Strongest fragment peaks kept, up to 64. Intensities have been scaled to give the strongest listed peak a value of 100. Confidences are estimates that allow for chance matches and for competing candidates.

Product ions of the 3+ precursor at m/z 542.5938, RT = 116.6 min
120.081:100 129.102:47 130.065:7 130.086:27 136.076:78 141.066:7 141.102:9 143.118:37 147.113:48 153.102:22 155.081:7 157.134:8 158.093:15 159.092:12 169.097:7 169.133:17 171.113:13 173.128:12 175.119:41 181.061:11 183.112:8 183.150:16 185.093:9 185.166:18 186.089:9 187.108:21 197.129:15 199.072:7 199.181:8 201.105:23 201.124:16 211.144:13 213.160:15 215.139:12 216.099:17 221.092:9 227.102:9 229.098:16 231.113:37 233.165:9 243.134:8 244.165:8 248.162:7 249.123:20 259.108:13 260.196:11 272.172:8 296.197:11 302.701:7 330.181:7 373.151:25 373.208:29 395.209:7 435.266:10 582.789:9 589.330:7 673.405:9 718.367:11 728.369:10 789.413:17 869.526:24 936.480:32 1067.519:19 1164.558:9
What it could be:
  EFNAPMFAEK[+58.0055]IDR (70%)
Observed mass: 1624.760 Da
Fragment ions: 120.08: immonium F; 158.09: y1-NH3; 175.12: y1; 249.12: a2; 259.11: b2-H2O; 373.15: b3-H2O; 395.21: y6++; 582.79: y9++; 589.33: y4; 718.37: y5; 789.41: y6; 936.48: y7; 1067.52: y8; 1164.56: y9

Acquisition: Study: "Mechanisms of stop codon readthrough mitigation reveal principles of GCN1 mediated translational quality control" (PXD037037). Species in the dataset: Caenorhabditis elegans and Homo sapiens. Proteins were subjected to digestion with trypsin. Precursors were fragmented using HCD; instrument: Q Exactive HF.